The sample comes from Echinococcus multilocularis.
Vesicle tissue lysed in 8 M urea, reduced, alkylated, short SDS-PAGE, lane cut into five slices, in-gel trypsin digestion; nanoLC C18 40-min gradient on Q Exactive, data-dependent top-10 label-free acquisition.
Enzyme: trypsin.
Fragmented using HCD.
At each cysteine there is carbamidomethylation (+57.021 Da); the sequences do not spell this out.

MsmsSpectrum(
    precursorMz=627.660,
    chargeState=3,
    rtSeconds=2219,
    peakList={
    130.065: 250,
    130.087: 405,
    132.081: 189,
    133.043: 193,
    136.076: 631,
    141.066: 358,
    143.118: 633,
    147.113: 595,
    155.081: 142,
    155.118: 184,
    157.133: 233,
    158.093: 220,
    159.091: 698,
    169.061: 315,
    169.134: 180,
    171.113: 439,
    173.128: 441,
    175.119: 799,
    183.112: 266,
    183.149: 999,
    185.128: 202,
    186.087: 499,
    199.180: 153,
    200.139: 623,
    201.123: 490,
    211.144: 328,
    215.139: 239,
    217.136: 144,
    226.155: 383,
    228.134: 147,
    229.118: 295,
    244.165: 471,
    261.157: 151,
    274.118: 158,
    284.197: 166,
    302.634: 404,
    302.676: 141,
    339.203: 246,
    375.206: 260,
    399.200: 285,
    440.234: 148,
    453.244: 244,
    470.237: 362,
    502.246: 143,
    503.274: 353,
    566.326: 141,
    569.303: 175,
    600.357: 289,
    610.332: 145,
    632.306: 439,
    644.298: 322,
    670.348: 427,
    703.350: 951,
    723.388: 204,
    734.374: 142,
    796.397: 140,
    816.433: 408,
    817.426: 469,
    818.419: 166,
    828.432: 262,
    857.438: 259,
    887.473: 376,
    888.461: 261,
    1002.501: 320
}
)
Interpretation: ANPIQNLQNAFTVAHDK - 0.99
Modifications: none
Chemical formula: C82H129N25O26
Calculated mass: 1879.9541 Da
Matched intensity: 24%
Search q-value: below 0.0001
Protein match: Spectrin beta chain (EmuJ_000849000, A0A068YF82)
Protein positions: 214-230
Taxon: Echinococcus multilocularis
Measured neutral mass: 1879.958 Da
Order not fixed by the main ion series: A1-N2, P3-Q8, H15-D16
Peaks accounted for:
ion	m/z
y1	147.113
b2	186.087
y7	817.426
y6	670.348
y1-NH3	130.087
y4	470.237
y9	1002.501
b2-NH3	169.061
y3	399.200
y8	888.461
int(PIQ)	339.203
int(NPIQ)	453.244
a2	158.093
y5	569.303
b7-NH3	734.374
int(PIQNL)	566.326